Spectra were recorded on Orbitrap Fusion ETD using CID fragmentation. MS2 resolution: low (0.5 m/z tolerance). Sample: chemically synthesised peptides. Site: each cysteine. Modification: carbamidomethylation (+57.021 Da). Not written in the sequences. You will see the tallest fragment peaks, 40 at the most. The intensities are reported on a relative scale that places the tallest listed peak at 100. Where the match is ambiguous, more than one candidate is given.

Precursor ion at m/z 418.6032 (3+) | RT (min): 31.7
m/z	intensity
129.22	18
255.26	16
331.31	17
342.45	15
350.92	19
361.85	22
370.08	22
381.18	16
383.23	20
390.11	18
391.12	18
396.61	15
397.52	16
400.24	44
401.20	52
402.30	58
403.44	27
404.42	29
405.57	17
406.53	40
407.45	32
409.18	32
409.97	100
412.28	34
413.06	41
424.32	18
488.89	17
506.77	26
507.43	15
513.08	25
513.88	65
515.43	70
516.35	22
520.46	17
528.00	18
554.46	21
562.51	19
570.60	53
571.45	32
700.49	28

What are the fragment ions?
y3+ 331.31 | y4+ 402.30 | y5+ 515.43 | y7+ 700.49 | y7++ 350.92 | y10++ 506.77 | y11+++ 381.18 | y1-H2O+ 129.22 | b10-H2O++ 488.89 | b5+ or b11++ 554.46 | p-H2O+++ 413.06 | y5+ isotope 516.35

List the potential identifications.
IKALQGQLAALK - 99%